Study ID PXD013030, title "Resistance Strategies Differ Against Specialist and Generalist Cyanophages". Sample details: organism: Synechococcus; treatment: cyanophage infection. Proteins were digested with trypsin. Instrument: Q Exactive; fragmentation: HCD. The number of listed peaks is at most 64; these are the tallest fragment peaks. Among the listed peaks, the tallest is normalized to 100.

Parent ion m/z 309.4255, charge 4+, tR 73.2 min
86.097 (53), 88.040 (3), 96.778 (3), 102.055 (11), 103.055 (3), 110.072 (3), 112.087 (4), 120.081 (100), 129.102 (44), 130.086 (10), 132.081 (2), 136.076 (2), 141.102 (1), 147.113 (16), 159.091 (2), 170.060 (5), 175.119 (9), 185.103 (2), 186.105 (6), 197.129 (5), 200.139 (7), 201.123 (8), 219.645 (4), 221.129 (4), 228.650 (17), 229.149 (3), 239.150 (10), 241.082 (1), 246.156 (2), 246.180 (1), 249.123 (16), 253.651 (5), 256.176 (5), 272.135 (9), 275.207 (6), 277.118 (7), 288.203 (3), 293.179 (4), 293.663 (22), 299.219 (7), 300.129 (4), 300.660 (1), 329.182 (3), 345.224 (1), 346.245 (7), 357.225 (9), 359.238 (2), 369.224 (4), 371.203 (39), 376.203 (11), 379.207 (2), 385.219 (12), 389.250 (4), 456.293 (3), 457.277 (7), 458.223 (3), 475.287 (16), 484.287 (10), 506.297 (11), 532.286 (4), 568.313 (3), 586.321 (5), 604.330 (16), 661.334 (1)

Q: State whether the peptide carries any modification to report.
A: No, nothing to report.

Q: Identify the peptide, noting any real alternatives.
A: VRDLFEEAKK
Chance of being right: 99%
Also possible: none in contention

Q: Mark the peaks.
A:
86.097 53 Imm-L/I
88.040 3 Imm-D
96.778 3 none
102.055 11 Imm-E
103.055 3 none
110.072 3 none
112.087 4 Imm-R-NH3
120.081 100 b2-NH3²⁺
129.102 44 y1-H2O
130.086 10 y1-NH3
132.081 2 none
136.076 2 none
141.102 1 none
147.113 16 y1
159.091 2 none
170.060 5 none
175.119 9 none
185.103 2 none
186.105 6 b3²⁺
197.129 5 none
200.139 7 int AK
201.123 8 none
219.645 4 none
221.129 4 none
228.650 17 none
229.149 3 none
239.150 10 b2-NH3
241.082 1 none
246.156 2 none
246.180 1 none
249.123 16 int FE-CO
253.651 5 none
256.176 5 b2
272.135 9 int RD
275.207 6 y2
277.118 7 int FE
288.203 3 none
293.179 4 none
293.663 22 y5-H2O²⁺
299.219 7 none
300.129 4 none
300.660 1 none
329.182 3 int EAK
345.224 1 none
346.245 7 y3
357.225 9 none
359.238 2 none
369.224 4 none
371.203 39 b3
376.203 11 y6²⁺
379.207 2 y9³⁺
385.219 12 int RDL
389.250 4 none
456.293 3 a4
457.277 7 y4-H2O
458.223 3 int EEAK
475.287 16 y4
484.287 10 b4
506.297 11 none
532.286 4 int RDLF
568.313 3 y9²⁺
586.321 5 y5-H2O
604.330 16 y5
661.334 1 none

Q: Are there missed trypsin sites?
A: Yes, 2; the enzyme did not cut after R2 and K9.

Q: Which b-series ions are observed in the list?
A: b2, b3 and b4.

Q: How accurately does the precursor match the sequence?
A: Theory gives m/z 309.4252; the error is then +0.9 ppm.

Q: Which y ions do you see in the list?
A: y1, y2, y3, y4, y5, y6 and y9.